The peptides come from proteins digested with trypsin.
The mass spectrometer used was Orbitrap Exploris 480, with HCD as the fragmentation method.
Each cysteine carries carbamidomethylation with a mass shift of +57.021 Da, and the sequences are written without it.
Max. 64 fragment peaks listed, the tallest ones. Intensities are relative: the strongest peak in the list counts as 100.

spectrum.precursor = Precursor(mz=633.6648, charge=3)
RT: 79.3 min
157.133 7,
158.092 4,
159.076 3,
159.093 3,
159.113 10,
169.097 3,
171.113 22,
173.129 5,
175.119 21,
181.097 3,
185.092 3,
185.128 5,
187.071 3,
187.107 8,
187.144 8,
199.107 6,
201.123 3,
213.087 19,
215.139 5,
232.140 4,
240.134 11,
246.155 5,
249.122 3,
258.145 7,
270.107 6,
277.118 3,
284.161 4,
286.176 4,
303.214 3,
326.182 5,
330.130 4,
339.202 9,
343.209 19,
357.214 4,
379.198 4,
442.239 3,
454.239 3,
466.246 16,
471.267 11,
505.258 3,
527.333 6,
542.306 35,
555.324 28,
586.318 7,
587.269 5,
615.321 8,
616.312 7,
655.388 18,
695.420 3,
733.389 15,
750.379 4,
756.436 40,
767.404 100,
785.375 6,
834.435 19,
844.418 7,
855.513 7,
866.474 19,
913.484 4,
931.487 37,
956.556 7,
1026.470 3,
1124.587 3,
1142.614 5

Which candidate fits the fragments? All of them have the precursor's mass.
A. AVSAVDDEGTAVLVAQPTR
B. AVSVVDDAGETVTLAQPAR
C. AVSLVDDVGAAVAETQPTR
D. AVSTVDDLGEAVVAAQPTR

Option B, AVSVVDDAGETVTLAQPAR. Matched b and y ions per candidate: 3 for A, 12 for B, 3 for C and 3 for D.

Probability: 0.99
Fragment assignments: y7 = 756.436, y5 = 542.306, b2 = 171.113, y1 = 175.119, y3 = 343.209, y6 = 655.388, b3-H2O = 240.134, y4 = 471.267, b4-H2O = 339.202, b3 = 258.145, y9 = 956.556, y2 = 246.155, y3-NH3 = 326.182, y11 = 1142.614, b4 = 357.214, int. VDD = 330.130, y1-NH3 = 158.092, int. VSV = 286.176, b11-H2O = 1026.470, y4-NH3 = 454.239